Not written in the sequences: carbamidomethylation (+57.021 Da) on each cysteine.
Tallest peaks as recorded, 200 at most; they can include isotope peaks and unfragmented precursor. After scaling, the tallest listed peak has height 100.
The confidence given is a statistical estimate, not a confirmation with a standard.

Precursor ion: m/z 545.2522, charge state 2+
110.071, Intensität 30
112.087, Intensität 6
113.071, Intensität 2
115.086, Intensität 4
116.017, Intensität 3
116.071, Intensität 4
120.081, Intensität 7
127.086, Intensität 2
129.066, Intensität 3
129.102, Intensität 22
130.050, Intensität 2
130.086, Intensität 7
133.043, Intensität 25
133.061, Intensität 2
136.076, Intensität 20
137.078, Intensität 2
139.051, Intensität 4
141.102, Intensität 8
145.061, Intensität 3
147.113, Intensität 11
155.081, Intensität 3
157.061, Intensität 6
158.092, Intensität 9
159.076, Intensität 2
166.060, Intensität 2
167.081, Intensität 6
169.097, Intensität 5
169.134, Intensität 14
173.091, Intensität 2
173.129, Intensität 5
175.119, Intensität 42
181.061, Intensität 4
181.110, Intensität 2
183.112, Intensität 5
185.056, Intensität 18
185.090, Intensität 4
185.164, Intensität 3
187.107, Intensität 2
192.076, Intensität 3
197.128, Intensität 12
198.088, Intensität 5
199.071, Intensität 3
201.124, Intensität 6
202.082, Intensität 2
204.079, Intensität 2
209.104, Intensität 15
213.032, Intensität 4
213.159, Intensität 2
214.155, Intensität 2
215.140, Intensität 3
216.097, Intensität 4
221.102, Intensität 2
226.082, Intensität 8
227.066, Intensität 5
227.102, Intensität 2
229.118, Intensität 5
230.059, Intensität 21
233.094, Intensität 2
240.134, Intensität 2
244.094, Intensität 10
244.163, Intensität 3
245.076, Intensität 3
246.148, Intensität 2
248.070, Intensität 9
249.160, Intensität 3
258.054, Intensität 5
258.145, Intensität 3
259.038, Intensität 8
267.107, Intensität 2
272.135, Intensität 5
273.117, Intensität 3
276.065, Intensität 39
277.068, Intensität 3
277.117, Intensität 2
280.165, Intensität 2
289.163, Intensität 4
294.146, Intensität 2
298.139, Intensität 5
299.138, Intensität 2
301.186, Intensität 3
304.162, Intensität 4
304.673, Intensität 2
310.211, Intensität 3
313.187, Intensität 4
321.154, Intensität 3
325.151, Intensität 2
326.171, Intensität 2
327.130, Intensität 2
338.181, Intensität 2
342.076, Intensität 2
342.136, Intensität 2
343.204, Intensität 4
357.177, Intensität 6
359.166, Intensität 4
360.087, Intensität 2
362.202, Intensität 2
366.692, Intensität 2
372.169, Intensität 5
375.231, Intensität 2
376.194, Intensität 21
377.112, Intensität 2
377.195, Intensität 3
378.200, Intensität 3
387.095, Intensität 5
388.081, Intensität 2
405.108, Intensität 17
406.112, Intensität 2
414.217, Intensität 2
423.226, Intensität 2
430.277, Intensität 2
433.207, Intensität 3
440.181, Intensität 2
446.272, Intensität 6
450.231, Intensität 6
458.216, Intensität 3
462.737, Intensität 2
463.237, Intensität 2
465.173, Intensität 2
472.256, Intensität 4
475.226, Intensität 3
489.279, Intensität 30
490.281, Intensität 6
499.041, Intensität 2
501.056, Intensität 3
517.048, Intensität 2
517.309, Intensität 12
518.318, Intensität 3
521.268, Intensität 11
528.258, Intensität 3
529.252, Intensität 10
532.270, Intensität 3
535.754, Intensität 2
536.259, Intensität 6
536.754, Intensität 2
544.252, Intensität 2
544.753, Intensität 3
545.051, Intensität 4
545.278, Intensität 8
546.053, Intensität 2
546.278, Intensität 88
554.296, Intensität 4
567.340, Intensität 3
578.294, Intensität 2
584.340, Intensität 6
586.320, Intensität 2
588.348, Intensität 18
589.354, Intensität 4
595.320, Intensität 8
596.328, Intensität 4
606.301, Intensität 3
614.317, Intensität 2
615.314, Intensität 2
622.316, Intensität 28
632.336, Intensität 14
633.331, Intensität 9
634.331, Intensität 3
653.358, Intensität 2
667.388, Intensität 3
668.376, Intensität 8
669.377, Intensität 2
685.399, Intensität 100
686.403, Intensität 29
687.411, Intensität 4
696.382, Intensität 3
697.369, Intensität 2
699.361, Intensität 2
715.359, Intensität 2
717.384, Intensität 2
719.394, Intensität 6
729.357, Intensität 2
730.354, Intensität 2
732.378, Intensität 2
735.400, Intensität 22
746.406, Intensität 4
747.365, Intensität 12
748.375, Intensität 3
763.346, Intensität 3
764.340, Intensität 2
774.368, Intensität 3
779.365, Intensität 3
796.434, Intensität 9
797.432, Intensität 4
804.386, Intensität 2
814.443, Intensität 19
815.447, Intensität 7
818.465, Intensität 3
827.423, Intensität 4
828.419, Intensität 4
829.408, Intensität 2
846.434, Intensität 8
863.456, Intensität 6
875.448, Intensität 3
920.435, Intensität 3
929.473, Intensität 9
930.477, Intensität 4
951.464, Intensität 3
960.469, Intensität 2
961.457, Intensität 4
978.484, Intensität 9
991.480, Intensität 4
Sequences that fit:
1. CDEPVLSNR (confidence 99%)
Error: -2.0 ppm
Bonds covered: 8 of 8
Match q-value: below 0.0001
Order not shown by the fragments: none
Peak identities:
m/z 175.119: y1 +R
m/z 289.163: y2 +N
m/z 376.194: y3 +S
m/z 489.279: y4 +L
m/z 588.348: y5 +V
m/z 685.399: y6 +P
m/z 343.204: y6++
m/z 814.443: y7 +E
m/z 929.473: y8 +D
m/z 276.065: b2 +CD
m/z 405.108: b3 +E
m/z 158.092: y1-NH3
m/z 272.135: y2-NH3
m/z 359.166: y3-NH3
m/z 472.256: y4-NH3
m/z 667.388: y6-H2O
m/z 668.376: y6-NH3
m/z 796.434: y7-H2O
m/z 258.054: b2-H2O
m/z 387.095: b3-H2O
m/z 133.043: a1
m/z 248.070: a2
m/z 377.112: a3
m/z 169.134: internal-PV-CO
m/z 173.129: internal-LS-CO
m/z 183.112: internal-LS-H2O
m/z 185.164: internal-VL-CO
m/z 197.128: internal-PV
m/z 201.124: internal-LS
m/z 202.082: internal-SN
m/z 213.159: internal-VL
m/z 227.066: internal-DE-H2O
m/z 227.102: internal-EP
m/z 245.076: internal-DE
m/z 310.211: internal-PVL
m/z 326.171: internal-EPV
m/z 112.087: imm(R-NH3)
m/z 277.068: b2 M+1
m/z 377.195: y3 M+1
m/z 406.112: b3 M+1
m/z 490.281: y4 M+1
m/z 589.354: y5 M+1
m/z 669.377: y6-NH3 M+1
m/z 686.403: y6 M+1
m/z 687.411: y6 M+2
m/z 797.432: y7-H2O M+1
m/z 815.447: y7 M+1
m/z 930.477: y8 M+1

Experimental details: Biological source: Oryctolagus cuniculus. Sample conditions: material: brain-derived extracellular vesicles. Proteins were proteolysed with trypsin. These spectra were measured on Orbitrap Exploris 240.